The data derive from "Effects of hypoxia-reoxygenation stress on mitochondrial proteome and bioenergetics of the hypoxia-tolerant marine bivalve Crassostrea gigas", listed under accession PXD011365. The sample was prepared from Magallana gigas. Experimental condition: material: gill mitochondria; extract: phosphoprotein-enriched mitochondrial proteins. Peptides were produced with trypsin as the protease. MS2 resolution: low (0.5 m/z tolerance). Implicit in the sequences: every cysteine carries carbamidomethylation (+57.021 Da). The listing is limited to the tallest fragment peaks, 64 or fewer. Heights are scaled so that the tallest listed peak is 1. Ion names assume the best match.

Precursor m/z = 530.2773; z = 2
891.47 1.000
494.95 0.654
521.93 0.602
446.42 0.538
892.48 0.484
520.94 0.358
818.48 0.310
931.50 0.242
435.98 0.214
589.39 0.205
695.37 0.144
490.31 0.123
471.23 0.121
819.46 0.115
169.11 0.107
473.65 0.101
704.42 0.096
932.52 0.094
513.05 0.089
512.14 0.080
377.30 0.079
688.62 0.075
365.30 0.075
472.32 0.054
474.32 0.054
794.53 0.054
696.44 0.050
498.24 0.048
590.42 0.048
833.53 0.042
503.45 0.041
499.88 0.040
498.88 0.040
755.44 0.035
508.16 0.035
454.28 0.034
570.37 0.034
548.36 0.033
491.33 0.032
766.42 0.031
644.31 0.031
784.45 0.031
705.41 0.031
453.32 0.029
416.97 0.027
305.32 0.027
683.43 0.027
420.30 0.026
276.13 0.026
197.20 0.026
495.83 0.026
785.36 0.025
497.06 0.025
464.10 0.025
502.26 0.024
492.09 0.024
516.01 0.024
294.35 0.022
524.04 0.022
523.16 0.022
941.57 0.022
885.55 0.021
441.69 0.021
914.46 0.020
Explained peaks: 305.32: y3+ +ASK, 420.30: y4+ +D, 548.36: y5+ +Q, 695.37: y6+ +F, 891.47: y8+ +PV, 446.42: y8++, 494.95: y9++ +P, 169.11: b2+ +AP, 365.30: b4+ +PV, 755.44: b7+ +FQD, 520.94: precursor-H2O++, 696.44: y6+ isotope, 892.48: y8+ isotope
Matches:
* APPVFQDASK | 99%
Monoisotopic mass: 1058.5397 Da | Precursor error: +0.4 ppm | Explained intensity: 49% | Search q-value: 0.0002 | Observed mass: 1058.540 Da